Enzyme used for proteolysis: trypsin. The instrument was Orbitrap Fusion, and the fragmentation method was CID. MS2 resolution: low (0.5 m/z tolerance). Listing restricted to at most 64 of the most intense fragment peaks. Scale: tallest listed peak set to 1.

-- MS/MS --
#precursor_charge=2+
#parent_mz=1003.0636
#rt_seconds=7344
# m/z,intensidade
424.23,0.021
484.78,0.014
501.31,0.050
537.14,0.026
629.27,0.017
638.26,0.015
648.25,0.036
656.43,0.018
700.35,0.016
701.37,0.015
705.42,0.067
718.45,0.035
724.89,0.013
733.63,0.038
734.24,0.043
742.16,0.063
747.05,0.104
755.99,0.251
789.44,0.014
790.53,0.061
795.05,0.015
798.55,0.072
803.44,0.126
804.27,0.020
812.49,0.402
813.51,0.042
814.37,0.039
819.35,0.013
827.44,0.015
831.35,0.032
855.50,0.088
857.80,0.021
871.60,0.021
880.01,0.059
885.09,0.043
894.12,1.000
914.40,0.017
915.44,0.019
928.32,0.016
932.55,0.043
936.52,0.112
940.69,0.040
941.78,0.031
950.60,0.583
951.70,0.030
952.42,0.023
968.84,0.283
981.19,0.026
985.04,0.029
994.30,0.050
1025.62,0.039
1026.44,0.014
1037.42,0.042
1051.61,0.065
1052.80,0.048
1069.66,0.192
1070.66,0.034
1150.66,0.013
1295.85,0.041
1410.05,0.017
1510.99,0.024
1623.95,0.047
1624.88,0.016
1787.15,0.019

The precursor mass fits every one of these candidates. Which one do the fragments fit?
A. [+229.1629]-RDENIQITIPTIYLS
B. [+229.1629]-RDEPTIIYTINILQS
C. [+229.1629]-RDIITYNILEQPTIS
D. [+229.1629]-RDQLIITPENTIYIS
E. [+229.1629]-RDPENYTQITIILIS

Best fit: D
b and y ion matches: 13 for A, 4 for B, 5 for C, 20 for D and 4 for E.

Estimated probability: 99%
Marked peaks: 936.52 y8; 1037.42 y9; 501.31 b2; 855.50 b5; 968.84 b6; 1069.66 b7; 1295.85 b9; 705.42 b10^2; 1510.99 b11; 755.99 b11^2; 1623.95 b12; 812.49 b12^2; 894.12 b13^2; 950.60 b6-H2O; 1051.61 b7-H2O; 747.05 b11-H2O^2; 803.44 b12-H2O^2; 940.69 a6; 994.30 parent-H2O^2; 1052.80 b7-H2O isotope; 1070.66 b7 isotope; 1624.88 b12 isotope